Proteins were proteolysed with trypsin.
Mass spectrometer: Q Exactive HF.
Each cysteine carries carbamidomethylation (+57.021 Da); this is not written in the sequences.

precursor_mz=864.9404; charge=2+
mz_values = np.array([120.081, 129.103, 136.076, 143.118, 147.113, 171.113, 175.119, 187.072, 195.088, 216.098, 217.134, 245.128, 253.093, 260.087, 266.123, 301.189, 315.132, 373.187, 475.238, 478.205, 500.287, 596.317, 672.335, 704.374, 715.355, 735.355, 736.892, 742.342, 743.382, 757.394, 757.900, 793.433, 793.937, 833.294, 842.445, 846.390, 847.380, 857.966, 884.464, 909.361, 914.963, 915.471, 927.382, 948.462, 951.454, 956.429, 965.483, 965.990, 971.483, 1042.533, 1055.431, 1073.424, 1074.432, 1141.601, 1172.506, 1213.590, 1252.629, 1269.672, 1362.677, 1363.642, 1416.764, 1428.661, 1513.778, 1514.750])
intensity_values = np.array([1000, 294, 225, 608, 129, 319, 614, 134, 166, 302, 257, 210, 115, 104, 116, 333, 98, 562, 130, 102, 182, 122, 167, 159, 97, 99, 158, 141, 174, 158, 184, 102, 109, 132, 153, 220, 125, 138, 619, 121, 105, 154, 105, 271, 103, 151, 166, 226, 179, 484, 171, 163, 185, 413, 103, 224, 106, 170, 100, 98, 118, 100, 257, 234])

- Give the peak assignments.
  120.081 (imm F); 129.103 (y_1-H2O); 147.113 (y_1); 216.098 (b_2); 301.189 (y_3); 373.187 (int(QPF)); 596.317 (y_6); 672.335 (int(PFQVAE)); 743.382 (y_7); 757.394 (y_14++); 757.900 (y_14++ M+1); 842.445 (y_8); 971.483 (y_9); 1042.533 (y_10); 1141.601 (y_11); 1252.629 (y_12-NH3); 1269.672 (y_12); 1513.778 (y_14)

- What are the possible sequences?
  - SQPFQVAEVFTGHPGK (prob. 0.99)